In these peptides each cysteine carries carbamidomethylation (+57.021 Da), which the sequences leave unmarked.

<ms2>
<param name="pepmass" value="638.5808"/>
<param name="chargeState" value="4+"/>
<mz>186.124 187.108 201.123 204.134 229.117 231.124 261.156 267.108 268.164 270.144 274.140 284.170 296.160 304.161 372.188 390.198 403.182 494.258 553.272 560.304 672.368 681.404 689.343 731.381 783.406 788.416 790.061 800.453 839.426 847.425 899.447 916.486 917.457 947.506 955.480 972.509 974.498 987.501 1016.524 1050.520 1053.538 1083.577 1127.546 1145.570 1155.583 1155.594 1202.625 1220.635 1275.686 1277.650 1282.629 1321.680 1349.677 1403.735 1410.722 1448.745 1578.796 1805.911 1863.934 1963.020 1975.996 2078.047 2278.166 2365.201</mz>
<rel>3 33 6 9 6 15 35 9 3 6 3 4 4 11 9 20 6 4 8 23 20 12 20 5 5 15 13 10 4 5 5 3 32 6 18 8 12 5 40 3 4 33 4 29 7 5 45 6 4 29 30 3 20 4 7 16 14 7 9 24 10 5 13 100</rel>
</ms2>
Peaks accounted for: y2 +GK (204.134), y3 +G (261.156), y4 +E (390.198), y6 +GI (560.304), y7 +E (689.343), y8 +V (788.416), y9 +E (917.457), y10 +V (1016.524), y11 +E (1145.570), y12 +H (1282.629), y13 +K (1410.722), y16++ +PGE (847.425), y18 +LR (1963.020), y19 +D (2078.047), y21 +SL (2278.166), y22 +S (2365.201), b2 +SV (187.108), b3 +S (274.140), y2-H2O (186.124), y4-H2O (372.188), y9-H2O (899.447), b18-H2O++ (987.501), internal SL (201.123), internal LD (229.117), internal HE (267.108), internal SSLD (403.182)
Proposed peptides:
1) SVSSLDLRPGEKHEVEVEGIEGGK: 99%
Elemental formula: C108H179N31O40
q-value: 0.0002
Measured neutral mass: 2550.294 Da
Order taken from the database: S1-V2, S4-L5, L7-R8, P9-E11, G19-I20, G23-K24

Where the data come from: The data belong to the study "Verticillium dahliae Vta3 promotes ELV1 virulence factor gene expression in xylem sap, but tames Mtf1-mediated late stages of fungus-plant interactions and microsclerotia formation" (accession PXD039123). The sample material stems from Verticillium dahliae JR2. Sample details: strain: JR2; material: mycelium; medium: potato dextrose medium; time: 5 days growth; extract: GFP-Trap pull-down eluate. Proteins were proteolysed with trypsin. Run on Q Exactive HF. Peaks come from MaxQuant's processed lists, in which most multiply charged fragments are given as 1+.